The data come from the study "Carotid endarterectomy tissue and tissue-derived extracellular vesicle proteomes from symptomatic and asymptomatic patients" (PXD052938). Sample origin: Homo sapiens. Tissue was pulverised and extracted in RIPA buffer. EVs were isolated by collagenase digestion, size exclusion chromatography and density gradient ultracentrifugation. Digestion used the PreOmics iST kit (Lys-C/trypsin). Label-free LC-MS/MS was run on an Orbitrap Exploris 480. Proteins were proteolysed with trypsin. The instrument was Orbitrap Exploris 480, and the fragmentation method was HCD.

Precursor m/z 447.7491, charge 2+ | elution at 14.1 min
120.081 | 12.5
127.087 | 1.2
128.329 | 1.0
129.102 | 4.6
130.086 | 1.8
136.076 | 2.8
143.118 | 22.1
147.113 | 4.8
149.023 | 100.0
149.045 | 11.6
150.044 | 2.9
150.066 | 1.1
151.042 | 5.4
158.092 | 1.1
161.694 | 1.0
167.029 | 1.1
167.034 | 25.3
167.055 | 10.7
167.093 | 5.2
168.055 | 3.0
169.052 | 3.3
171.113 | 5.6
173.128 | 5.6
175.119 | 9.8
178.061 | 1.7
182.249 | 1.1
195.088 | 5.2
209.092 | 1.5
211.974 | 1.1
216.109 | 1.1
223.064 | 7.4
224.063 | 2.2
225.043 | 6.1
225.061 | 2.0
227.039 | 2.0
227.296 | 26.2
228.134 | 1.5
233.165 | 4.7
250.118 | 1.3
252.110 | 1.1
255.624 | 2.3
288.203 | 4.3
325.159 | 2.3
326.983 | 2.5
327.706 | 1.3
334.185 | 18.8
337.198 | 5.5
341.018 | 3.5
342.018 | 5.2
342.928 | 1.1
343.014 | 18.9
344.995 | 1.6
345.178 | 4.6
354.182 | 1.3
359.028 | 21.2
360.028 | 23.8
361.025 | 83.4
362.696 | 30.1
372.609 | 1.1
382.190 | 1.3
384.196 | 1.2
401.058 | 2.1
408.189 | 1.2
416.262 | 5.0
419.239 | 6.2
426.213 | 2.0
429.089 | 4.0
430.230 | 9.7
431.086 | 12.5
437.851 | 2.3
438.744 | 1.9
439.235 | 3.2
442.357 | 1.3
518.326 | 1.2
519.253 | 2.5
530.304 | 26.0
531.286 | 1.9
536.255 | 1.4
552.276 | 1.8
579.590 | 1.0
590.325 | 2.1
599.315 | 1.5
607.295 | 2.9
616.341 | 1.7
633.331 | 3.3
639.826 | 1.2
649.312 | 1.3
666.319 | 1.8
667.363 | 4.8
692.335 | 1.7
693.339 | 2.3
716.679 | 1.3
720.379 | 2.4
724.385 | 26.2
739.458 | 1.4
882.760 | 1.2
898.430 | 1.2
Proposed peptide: NIHGNALR
Chance of being right: 90%
Precursor error: +0.6 ppm; Share of listed intensity explained: 12%; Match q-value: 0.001; Protein match: Cytospin-B (SPECC1, Q5M775); Position in protein: 303-310; Taxon: Homo sapiens; Residues the ladder does not order: N1-I2, G4-N5
Identified fragments: 158.09 y1-NH3, 175.12 y1, 228.13 b2, 288.20 y2, 334.19 y6++, 337.20 a3, 438.74 parent-H2O++, 439.24 parent-NH3++, 530.30 y5, 536.26 b5, 607.30 b6, 667.36 y6, 720.38 b7